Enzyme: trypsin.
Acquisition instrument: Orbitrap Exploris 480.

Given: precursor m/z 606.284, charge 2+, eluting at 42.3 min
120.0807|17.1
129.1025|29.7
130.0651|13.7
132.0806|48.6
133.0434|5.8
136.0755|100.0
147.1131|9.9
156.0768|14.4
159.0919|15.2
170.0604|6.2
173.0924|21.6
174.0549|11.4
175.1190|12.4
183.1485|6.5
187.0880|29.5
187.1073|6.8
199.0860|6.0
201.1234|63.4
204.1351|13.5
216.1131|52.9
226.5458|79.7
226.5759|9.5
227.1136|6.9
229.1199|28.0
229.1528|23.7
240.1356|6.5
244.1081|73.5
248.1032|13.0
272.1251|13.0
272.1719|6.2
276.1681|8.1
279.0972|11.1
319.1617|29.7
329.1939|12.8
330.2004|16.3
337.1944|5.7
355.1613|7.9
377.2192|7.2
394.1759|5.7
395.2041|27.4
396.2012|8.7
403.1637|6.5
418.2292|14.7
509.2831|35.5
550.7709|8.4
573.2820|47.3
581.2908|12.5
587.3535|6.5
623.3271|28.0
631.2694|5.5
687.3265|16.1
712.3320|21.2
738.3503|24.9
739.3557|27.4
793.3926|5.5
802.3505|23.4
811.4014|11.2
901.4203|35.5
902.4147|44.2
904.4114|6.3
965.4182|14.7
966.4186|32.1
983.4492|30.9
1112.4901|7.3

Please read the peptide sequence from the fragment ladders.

For precursor m/z 606.284 and charge 2+: neutral mass 1210.553 Da.

y series read C-terminus first; origin at water plus a proton (19.018):
y1 147.1131: +128.0953 = K
y2 204.1351: +57.0220 = G
y3 319.1617: +115.0266 = maybe D
y4 418.2292: +99.0675 = V
y5 581.2908: +163.0616 = Y
y6 712.3320: +131.0412 = M
y7 811.4014: +99.0694 = V
y9 983.4492: +172.0478 = possibly D + G
y10 1112.4901: +129.0409 = E
Remainder from the last y ion to MH+: 99.07 = V

b ladder from the N-terminus, baseline proton = 1.007:
b2 229.1199: +228.1126 = possibly D + L/I, or E + V, or M + P
b 631.2694: +402.1495 = a stretch that the mass alone does not identify

Reading, N- to C-terminus: VE[172.0478 Da]VMYV[115.0266 Da]GK (unresolved stretches are given as masses).

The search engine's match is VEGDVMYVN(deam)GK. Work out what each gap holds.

- GD: calculated 172.048, observed 172.0478
- N(deam): calculated 115.027, observed 115.0266
The whole peptide comes to 1210.554 Da, against 1210.553 measured.

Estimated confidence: 99%
What each peak is: 147.1131 y1, 204.1351 y2, 319.1617 y3, 418.2292 y4, 581.2908 y5, 712.3320 y6, 811.4014 y7, 983.4492 y9, 1112.4901 y10, 229.1199 b2, 631.2694 b6, 129.1025 y1-H2O, 187.1073 y2-NH3, 966.4186 y9-NH3, 201.1234 a2, 272.1251 int GDV, 394.1759 int VMY, 403.1637 int GDVM, 136.0755 imm Y